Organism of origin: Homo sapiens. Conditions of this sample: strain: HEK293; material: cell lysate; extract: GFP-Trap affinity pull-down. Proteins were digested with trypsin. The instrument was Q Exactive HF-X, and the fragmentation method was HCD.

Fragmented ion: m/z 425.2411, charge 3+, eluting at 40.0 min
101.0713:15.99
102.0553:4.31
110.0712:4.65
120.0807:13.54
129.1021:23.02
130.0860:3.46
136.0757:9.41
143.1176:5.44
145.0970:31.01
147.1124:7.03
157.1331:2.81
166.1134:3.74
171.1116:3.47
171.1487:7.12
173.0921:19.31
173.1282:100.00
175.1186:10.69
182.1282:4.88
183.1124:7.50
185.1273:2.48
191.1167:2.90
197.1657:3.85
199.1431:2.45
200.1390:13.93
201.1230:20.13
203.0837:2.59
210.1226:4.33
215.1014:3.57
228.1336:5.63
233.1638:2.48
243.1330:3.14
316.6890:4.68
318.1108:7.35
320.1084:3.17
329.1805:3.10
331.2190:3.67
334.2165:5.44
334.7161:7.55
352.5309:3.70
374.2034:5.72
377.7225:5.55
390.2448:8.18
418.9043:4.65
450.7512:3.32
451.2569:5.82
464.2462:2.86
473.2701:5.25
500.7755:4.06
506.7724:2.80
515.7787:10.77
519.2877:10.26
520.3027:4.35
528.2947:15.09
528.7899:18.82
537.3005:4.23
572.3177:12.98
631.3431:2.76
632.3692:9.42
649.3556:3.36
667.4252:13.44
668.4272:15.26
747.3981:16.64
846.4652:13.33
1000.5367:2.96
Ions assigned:
147.11 y(1) +K
390.24 y(3) +SR
519.29 y(4) +E
632.37 y(5) +L
316.69 y(5)++
747.40 y(6) +D
374.20 y(6)++
846.47 y(7) +V
473.27 y(8)++ +V
537.30 y(9)++ +Q
201.12 b(2) +SL
329.18 b(3) +Q
129.10 y(1)-H2O
130.09 y(1)-NH3
528.29 y(9)-H2O++
528.79 y(9)-NH3++
183.11 b(2)-H2O
173.13 a(2)
171.15 int VV-CO
199.14 int VV
200.14 int QV-CO
215.10 int VD
228.13 int QV
243.13 int LE
101.07 immonium Q
102.06 immonium E
Top candidate: SLQVVDLESRK
P(correct): 0.99
Modified residues: none
Molecular formula: C54H96N16O19
Calculated monoisotopic mass: 1272.7038 Da
Error: -1.8 ppm
Cleavages seen: 8 of 10
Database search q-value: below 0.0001
From protein: Integrator complex assembly factor WDR73 (WDR73, Q6P4I2)
Protein's organism: Homo sapiens
Order not fixed by the main ion series: S1-L2, S9-R10